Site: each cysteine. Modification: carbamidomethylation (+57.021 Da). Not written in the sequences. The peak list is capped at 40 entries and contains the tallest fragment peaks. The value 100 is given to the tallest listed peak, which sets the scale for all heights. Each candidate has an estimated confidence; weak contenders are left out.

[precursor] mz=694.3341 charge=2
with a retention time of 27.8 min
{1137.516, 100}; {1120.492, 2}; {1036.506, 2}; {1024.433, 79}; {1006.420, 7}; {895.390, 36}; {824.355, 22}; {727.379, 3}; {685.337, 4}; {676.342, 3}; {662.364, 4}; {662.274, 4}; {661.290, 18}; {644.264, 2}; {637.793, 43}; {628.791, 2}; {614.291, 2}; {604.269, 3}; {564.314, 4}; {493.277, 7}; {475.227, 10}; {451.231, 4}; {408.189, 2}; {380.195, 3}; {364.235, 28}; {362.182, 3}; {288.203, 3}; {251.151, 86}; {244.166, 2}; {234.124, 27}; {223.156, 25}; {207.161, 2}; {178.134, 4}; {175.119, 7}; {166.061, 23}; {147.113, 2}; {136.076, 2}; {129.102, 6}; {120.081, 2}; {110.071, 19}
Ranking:
1. IHIEAYGEGNER: almost certain, 99%
Modified residues: none | Calculated monoisotopic mass: 1386.6528 Da | Mass error: +0.6 ppm | Bonds covered: 9 of 11 | Order not fixed by the main ion series: G9-E11
Fragment assignments: 110.071 (imm(H)); 136.076 (imm(Y)); 175.119 (y_1); 223.156 (a_2); 251.151 (b_2); 362.182 (internal-HIE-H2O); 364.235 (b_3); 380.195 (internal-HIE); 451.231 (internal-HIEA); 475.227 (y_4); 493.277 (b_4); 564.314 (b_5); 604.269 (y_5); 628.791 (y_11-H2O²⁺); 637.793 (y_11²⁺); 644.264 (y_6-NH3); 661.290 (y_6); 727.379 (b_6); 824.355 (y_7); 895.390 (y_8); 1006.420 (y_9-H2O); 1024.433 (y_9); 1120.492 (y_10-NH3); 1137.516 (y_10)

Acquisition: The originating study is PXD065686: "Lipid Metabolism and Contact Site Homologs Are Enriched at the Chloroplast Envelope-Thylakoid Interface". The sample was taken from Lathyrus oleraceus. Experimental condition: material: chloroplast membrane fraction; extract: sucrose gradient membrane fraction, in-gel tryptic digest. Protease for the digest: trypsin. The data come from Orbitrap Eclipse.